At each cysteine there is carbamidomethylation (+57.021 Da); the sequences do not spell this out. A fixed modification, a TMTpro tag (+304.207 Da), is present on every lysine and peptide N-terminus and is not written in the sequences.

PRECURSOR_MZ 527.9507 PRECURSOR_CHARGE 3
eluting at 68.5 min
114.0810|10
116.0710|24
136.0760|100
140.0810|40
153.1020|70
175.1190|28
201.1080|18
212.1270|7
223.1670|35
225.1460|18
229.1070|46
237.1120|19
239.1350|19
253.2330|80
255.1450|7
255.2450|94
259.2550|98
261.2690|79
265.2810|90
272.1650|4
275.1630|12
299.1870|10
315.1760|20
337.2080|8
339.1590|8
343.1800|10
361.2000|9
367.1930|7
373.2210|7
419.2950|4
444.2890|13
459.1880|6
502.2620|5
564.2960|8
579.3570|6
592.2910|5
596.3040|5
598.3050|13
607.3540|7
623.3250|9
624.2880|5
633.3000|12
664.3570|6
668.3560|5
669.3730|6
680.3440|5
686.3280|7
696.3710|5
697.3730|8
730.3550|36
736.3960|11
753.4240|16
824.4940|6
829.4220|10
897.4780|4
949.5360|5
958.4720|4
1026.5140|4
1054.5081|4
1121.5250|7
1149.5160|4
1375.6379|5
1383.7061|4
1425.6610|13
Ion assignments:
mz,ion
136.0760,immonium Y
175.1190,y1
255.1450,y2-NH3
373.2210,y3
459.1880,internal PMET
502.2620,y4
596.3040,b7-H2O++
607.3540,b2-NH3
633.3000,y5
730.3550,y6
736.3960,b3-NH3
753.4240,b3
829.4220,y7
949.5360,b5
958.4720,y8
1121.5250,y9
Best hit: RYEVPMETPR
Probability correct: 99%
Chemical formula: C63[13C]7H113N17[15N]2O20S; Error: -0.2 ppm; Explained intensity: 21%; Backbone bonds with an ion: 8 of 9; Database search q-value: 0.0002; Measured neutral mass: 1580.830 Da; Order taken from the database: T8-P9

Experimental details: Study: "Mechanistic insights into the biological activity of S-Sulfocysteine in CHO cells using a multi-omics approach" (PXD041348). Organism: Cricetulus griseus. Experimental condition: run type: fraction series; strain: CHO-K1 GS; material: cells; extract: tryptic peptides, high pH reversed-phase fraction; fraction: fraction 2. The sample was digested using trypsin. Spectrometer: timsTOF Pro.